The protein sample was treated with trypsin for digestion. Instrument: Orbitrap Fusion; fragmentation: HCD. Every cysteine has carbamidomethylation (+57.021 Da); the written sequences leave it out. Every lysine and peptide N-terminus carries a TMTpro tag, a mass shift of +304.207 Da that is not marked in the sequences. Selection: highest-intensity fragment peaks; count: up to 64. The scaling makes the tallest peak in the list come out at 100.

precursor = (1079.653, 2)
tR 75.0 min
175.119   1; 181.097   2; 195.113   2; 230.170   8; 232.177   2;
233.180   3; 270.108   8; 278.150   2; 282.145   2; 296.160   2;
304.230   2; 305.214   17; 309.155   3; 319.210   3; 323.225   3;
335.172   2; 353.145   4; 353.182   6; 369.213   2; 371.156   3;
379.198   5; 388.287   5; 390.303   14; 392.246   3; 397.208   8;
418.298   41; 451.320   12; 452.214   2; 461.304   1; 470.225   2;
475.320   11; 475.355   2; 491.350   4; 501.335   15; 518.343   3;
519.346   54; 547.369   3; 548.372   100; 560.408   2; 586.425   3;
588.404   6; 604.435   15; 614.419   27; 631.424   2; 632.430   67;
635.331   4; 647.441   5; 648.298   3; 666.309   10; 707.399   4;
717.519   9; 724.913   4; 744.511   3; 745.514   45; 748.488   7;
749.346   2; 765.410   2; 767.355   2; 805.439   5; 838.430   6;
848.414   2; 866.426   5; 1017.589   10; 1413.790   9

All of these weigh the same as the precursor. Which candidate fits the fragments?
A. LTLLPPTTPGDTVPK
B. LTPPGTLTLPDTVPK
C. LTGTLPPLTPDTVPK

Answer: A
Matched b and y ions stand at 11 for A, 6 for B and 6 for C.

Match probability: 99%
Interpreted peaks: [(195.11, "int(PP)"), (270.11, "int(PGD)"), (278.15, "int(PPT-H2O)"), (296.16, "int(PPT)"), (305.21, "whole tag"), (371.16, "int(TPGD)"), (390.30, "a1"), (397.21, "int(PPTT)"), (418.30, "b1"), (451.32, "y1"), (470.23, "int(PGDTV)"), (491.35, "a2"), (501.34, "b2-H2O"), (519.35, "b2"), (548.37, "y2"), (604.44, "a3"), (614.42, "b3-H2O"), (632.43, "b3"), (647.44, "y3"), (707.40, "y11^2"), (717.52, "a4"), (745.51, "b4"), (748.49, "y4"), (1017.59, "y7"), (1413.79, "y11")]